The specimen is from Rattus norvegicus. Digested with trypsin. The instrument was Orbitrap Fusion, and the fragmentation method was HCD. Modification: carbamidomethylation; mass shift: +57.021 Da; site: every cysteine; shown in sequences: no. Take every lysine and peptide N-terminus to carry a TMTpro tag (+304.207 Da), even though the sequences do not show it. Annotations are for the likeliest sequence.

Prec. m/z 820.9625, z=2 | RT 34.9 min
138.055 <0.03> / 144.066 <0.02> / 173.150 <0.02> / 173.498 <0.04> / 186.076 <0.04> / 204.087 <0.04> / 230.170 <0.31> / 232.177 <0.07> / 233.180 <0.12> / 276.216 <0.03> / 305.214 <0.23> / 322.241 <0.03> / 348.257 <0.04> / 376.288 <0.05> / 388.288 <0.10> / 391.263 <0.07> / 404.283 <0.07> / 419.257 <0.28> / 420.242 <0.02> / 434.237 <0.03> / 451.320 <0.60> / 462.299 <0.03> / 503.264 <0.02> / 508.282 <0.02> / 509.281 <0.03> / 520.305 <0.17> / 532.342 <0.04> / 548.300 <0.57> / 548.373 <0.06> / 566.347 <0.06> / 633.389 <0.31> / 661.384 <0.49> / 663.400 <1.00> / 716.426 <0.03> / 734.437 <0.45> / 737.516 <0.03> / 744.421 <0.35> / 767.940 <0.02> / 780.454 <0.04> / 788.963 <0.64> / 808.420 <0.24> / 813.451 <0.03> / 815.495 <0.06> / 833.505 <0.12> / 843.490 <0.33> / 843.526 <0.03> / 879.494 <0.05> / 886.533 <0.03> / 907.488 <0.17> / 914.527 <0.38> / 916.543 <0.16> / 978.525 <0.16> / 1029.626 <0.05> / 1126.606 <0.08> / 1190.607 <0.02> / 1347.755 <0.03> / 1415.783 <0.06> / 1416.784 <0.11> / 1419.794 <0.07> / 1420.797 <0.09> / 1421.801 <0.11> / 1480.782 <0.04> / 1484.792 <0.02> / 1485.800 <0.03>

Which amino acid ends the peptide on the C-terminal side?
Lysine (K)

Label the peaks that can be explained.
{"intact tag": 305.214, "a1": 391.263, "b1": 419.257, "y1": 451.320, "a2": 520.305, "b2": 548.300, "y2": 566.347, "a3": 633.389, "b3": 661.384, "y3": 663.400, "y4-H2O": 716.426, "y4": 734.437, "b4-CH4SO": 744.421, "parent-CH4SO 2+": 788.963, "b4": 808.420, "y5-H2O": 815.495, "y5": 833.505, "b5-CH4SO": 843.490, "a5": 879.494, "b5": 907.488, "b6-CH4SO": 914.527, "y6-CH4SO": 916.543, "b6": 978.525, "y7-CH4SO": 1029.626, "b8-CH4SO": 1126.606, "b8": 1190.607}

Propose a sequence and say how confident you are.
NEIM(ox)VAPDK (near certain, 99%)

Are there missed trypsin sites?
None.